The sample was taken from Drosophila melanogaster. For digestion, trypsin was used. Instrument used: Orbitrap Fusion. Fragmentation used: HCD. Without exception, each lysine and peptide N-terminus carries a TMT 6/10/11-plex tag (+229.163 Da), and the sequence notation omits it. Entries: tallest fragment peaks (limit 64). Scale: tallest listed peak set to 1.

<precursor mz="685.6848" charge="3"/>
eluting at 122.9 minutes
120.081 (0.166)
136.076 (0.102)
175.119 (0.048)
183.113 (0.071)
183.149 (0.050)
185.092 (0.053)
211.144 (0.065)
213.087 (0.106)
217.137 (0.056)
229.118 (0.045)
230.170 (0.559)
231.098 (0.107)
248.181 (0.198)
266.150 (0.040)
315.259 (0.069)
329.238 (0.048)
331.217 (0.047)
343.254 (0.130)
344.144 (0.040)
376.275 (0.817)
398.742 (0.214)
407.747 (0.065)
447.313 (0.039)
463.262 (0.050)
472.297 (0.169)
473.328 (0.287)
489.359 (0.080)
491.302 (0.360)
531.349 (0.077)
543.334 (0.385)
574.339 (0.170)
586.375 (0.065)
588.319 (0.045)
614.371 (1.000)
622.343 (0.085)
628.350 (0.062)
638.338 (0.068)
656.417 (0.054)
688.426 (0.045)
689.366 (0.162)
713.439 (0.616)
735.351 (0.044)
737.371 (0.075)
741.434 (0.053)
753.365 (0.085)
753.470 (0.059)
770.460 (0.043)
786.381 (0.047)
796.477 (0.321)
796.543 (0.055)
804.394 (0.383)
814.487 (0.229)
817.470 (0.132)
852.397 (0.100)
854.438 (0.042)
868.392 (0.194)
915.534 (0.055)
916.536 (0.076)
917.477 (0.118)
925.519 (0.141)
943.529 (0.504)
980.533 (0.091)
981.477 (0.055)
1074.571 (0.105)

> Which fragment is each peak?
376.275 (y1 +K), 491.302 (y2 +D), 638.338 (y3 +M[Oxidation]), 753.365 (y4 +D), 868.392 (y5 +D), 981.477 (y6 +I), 343.254 (b1 +I), 472.297 (b2 +E), 543.334 (b3 +A), 614.371 (b4 +A), 713.439 (b5 +V), 814.487 (b6 +T), 943.529 (b7 +E), 1074.571 (b8 +M), 574.339 (y3-CH4SO), 689.366 (y4-CH4SO), 735.351 (y4-H2O), 804.394 (y5-CH4SO), 917.477 (y6-CH4SO), 796.477 (b6-H2O), 925.519 (b7-H2O), 315.259 (a1), 586.375 (a4), 915.534 (a7), 213.087 (internal-TE-H2O), 229.118 (internal-ID), 231.098 (internal-TE), 344.144 (internal-IDD), 230.170 (tag ion)

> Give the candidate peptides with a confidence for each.
IEAAVTEMIDDM[Oxidation]DK - firm, 99%

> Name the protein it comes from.
GEO08987p1 (Dmel\CG5323, Q7JVK8), residues 9 to 22.